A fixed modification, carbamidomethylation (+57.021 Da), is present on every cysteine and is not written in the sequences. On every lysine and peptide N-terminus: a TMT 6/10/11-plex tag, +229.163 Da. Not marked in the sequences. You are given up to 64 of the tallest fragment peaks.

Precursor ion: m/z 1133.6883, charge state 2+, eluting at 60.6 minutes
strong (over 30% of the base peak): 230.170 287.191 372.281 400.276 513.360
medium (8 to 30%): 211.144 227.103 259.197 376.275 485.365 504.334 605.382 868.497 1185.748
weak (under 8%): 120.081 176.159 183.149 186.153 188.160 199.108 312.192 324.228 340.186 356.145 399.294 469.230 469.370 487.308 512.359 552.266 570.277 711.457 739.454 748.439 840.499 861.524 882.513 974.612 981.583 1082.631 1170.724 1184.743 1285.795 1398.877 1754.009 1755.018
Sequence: GLLPEELTPLILE[+14.0157]TQK 0.90
Mass error: +0.8 ppm | Backbone bonds with an ion: 13 of 15 | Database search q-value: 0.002 | Measured neutral mass: 2265.362 Da
Peak assignments: 183.15 int LP-CO; 199.11 int TP; 211.14 int LP; 227.10 int PE; 230.17 cleaved tag; 259.20 a1; 287.19 b1; 312.19 int LTP; 324.23 int LLP; 340.19 int LPE; 356.15 int PEE; 372.28 a2; 376.28 y1; 400.28 b2; 469.23 int LPEE; 485.37 a3; 487.31 y2-NH3; 504.33 y2; 513.36 b3; 570.28 int PEELT; 605.38 y3; 711.46 a5; 739.45 b5; 748.44 y4; 840.50 a6; 861.52 y5; 868.50 b6; 974.61 y6; 981.58 b7; 1082.63 b8; 1184.74 y8; 1185.75 y8 13C; 1285.80 y9; 1398.88 y10; 1754.01 y13; 1755.02 y13 13C

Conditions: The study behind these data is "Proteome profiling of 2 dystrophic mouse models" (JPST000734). The biological source of the sample is Mus musculus. Digestion: trypsin. Acquisition details: instrument Q Exactive, fragmentation HCD.